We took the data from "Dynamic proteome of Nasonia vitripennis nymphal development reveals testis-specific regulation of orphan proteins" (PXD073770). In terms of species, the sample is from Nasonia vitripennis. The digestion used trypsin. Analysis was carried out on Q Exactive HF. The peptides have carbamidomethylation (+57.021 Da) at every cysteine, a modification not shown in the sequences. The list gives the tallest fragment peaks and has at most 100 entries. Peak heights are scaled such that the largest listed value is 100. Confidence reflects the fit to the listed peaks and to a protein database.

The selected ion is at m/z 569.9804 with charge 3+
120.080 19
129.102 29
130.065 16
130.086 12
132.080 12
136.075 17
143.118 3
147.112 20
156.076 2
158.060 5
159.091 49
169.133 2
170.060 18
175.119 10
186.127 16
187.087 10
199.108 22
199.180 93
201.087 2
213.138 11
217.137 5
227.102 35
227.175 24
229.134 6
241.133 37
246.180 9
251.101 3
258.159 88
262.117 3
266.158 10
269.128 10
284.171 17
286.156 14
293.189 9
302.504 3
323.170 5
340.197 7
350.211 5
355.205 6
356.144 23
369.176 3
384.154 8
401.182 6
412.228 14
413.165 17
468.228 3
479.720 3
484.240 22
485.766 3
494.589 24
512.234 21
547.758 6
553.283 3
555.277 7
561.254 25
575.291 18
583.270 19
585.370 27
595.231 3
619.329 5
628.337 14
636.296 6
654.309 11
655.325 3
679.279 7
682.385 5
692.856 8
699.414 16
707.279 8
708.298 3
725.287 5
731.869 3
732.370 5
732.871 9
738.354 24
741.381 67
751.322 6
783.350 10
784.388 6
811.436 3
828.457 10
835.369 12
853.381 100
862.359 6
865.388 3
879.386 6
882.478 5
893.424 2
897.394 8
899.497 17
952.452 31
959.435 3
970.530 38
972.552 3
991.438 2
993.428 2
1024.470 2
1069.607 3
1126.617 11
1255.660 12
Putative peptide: IIPEEGVAAENPNKVK
Reliability: 0.99
PTMs: none
Monoisotopic mass: 1706.9203 Da
Share of listed intensity explained: 40%
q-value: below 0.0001
Annotation: a2 199.180 | y14++ 741.381 | y9 970.530 | y1-H2O 129.102 | y5 585.370 | b2 227.175 | y14+++ 494.589 | PEE internal 356.144 | PEEGV internal 512.234 | y1 147.112 | PEEGVA internal 583.270 | y8 899.497 | PEEG internal 413.165 | y6 699.414 | y12++ 628.337 | y1-NH3 130.086 | y12 1255.660 | y11 1126.617 | y7 828.457 | y2 246.180 | y14-NH3++ 732.871 | y5++ 293.189 | y13++ 692.856 | PNK internal 340.197 | y12-H2O++ 619.329 | y14-H2O++ 732.370 | y6-NH3 682.385 | y6++ 350.211 | y9++ 485.766 | y10 1069.607 | y7-NH3 811.436
Apparently also in the isolation window: WVDYYGAHK [z=2] - y2 284.171 | b2 286.156 | y3 355.205 | b3 401.182 | y4 412.228 | y5 575.291 | y6 738.354 | y7 853.381 | y8 952.452